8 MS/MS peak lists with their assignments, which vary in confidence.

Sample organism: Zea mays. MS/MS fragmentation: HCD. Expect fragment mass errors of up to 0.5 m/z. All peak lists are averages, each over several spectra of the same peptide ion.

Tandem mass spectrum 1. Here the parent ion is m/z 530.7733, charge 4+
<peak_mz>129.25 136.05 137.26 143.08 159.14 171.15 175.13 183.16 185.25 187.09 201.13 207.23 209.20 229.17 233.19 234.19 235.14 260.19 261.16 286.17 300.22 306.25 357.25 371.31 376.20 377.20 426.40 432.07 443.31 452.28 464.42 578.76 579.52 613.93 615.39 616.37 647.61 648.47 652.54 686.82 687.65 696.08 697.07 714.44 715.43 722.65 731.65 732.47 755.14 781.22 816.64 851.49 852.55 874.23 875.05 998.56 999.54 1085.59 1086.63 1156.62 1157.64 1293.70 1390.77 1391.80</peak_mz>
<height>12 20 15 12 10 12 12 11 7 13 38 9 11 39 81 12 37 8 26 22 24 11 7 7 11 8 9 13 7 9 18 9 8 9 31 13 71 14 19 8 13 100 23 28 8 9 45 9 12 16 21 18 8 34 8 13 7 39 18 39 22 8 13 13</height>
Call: IFLDAVAPHASFHVYNYR
Chance of being right: 0.99
Matched peaks: 175.13 y1 +R; 452.28 y3 +NY; 615.39 y4 +Y; 714.44 y5 +V; 851.49 y6 +H; 998.56 y7 +F; 1085.59 y8 +S; 1156.62 y9 +A; 578.76 y9++; 1293.70 y10 +H; 647.61 y10++; 432.07 y10+++; 1390.77 y11 +P; 696.08 y11++; 464.42 y11+++; 731.65 y12++ +A; 781.22 y13++ +V; 816.64 y14++ +A; 874.23 y15++ +D; 261.16 b2 +IF; 686.82 y11-H2O++; 233.19 a2; 136.05 imm(Y); 616.37 y4 isotope; 715.43 y5 isotope; 852.55 y6 isotope; 999.54 y7 isotope; 1086.63 y8 isotope; 1157.64 y9 isotope; 1391.80 y11 isotope

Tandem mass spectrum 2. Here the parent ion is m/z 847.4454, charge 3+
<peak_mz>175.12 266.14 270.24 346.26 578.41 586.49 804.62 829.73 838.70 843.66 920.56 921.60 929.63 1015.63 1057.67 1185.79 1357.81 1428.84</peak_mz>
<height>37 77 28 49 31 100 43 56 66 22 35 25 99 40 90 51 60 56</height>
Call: KFNDLSTNHNAQLQAQISALQAK
Chance of being right: 0.90
Matched peaks: 346.26 y3 +QAK; 929.63 y9; 1057.67 y10 +Q; 920.56 b8; 921.60 b8 isotope

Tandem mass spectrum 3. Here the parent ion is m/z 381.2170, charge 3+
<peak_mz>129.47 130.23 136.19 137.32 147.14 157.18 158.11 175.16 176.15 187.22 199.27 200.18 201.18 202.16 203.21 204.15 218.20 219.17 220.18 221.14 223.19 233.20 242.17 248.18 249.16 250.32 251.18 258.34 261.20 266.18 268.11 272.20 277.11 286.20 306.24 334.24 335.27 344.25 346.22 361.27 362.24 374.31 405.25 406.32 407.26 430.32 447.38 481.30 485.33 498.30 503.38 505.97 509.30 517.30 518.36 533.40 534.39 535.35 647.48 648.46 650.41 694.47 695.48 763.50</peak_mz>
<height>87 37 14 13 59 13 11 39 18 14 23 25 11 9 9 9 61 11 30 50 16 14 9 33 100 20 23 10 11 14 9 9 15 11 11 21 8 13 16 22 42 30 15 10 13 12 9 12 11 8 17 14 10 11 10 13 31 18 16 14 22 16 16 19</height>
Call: IQHLFEGVAK
Chance of being right: 0.99
Matched peaks: 147.14 y1 +K; 218.20 y2 +A; 374.31 y4 +GV; 503.38 y5 +E; 650.41 y6 +F; 763.50 y7 +L; 242.17 b2 +IQ; 498.30 b9++; 200.18 y2-H2O; 361.27 b3-H2O; 362.24 b3-NH3

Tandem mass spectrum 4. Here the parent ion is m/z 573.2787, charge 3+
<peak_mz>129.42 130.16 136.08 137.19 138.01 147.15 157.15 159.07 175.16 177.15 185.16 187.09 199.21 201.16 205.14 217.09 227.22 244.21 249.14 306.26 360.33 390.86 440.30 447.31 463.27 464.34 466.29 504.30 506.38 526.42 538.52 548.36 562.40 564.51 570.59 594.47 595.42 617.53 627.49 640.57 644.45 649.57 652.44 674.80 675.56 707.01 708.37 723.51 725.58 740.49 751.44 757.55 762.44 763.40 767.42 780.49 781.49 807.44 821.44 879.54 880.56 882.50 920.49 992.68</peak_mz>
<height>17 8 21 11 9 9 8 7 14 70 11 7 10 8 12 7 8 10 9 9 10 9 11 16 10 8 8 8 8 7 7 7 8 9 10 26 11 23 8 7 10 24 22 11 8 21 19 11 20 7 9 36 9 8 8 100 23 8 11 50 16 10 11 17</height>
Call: GFTDGTM[Oxidation]IVGEFSGRK
Chance of being right: 0.99
Matched peaks: 147.15 y1 +K; 360.33 y3 +GR; 447.31 y4 +S; 594.47 y5 +F; 723.51 y6 +E; 780.49 y7 +G; 390.86 y7++; 879.54 y8 +V; 440.30 y8++; 992.68 y9 +I; 570.59 y10++ +M[Oxidation]; 649.57 y12++ +GT; 707.01 y13++ +D; 757.55 y14++ +T; 205.14 b2 +GF; 306.26 b3 +T; 130.16 y1-NH3; 762.44 y7-H2O; 640.57 y12-H2O++; 187.09 b2-H2O; 821.44 b8-H2O; 920.49 b9-H2O; 627.49 b12-H2O++; 177.15 a2; 708.37 b7-H2O or b14++; 595.42 y5 isotope; 781.49 y7 isotope; 880.56 y8 isotope

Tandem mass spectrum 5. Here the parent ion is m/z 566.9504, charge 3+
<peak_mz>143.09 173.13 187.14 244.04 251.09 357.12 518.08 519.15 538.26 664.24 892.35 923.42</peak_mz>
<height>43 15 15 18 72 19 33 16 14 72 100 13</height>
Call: HISVEQIDIC[Carbamidomethyl]EIDK
Chance of being right: 0.60
Matched peaks: 664.24 y5; 892.35 y7 +DI; 251.09 b2 +HI; 518.08 b9++; 244.04 y2-H2O; 357.12 y3-H2O; 538.26 a5

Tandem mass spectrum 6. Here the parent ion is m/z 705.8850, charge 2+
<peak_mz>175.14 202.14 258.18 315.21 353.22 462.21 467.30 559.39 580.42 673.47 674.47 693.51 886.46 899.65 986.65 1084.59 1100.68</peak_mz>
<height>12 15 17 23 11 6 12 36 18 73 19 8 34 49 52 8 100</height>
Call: FYNSLINGLLEK
Chance of being right: 0.90
Matched peaks: 559.39 y5; 673.47 y6 +N; 899.65 y8 +LI; 986.65 y9 +S; 1100.68 y10 +N; 258.18 y2-H2O; 674.47 y6 isotope

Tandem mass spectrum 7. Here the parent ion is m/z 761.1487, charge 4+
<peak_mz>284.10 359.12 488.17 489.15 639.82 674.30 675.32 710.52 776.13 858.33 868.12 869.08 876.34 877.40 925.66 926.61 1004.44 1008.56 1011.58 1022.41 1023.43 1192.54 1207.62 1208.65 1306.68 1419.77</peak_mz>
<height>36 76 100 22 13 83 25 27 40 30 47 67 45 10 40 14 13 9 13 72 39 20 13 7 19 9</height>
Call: GEPFPSDPKKQLELAVLAVFNSWESPR
Chance of being right: 0.90
Matched peaks: 359.12 y3 +SPR; 488.17 y4 +E; 674.30 y5 +W; 1022.41 y8 +FNS; 1192.54 y10 +AV; 284.10 b3 +GEP; 869.08 b16++; 925.66 b17++ +L; 858.33 y7-NH3; 1004.44 y8-H2O; 1306.68 b12-H2O or y23++; 489.15 y4 isotope; 675.32 y5 isotope; 1023.43 y8 isotope

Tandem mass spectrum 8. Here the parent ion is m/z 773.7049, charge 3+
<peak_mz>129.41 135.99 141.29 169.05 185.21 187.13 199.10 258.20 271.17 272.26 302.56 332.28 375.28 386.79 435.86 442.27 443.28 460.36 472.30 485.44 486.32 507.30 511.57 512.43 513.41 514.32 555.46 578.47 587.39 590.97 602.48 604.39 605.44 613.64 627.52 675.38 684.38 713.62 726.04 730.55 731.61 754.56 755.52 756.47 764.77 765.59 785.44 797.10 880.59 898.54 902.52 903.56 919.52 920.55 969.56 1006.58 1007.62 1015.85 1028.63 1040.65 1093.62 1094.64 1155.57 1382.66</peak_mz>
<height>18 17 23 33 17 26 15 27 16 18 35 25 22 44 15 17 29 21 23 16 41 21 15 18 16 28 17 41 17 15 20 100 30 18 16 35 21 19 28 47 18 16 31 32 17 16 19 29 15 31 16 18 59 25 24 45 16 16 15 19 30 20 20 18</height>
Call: GYHQPTTIAADASSFPAPSSSAR
Chance of being right: 0.99
Matched peaks: 507.30 y5; 604.39 y6 +P; 675.38 y7 +A; 386.79 y8++ +P; 919.52 y9 +F; 460.36 y9++; 1006.58 y10 +S; 1093.62 y11 +S; 486.32 b4; 684.38 b6 +PT; 785.44 b7 +T; 898.54 b8 +I; 969.56 b9 +A; 485.44 b9++; 1040.65 b10 +A; 1155.57 b11 +D; 578.47 b11++; 587.39 y6-NH3; 902.52 y9-NH3; 880.59 b8-H2O; 1028.63 b21-H2O++; 605.44 y6 isotope; 920.55 y9 isotope; 1007.62 y10 isotope; 1094.64 y11 isotope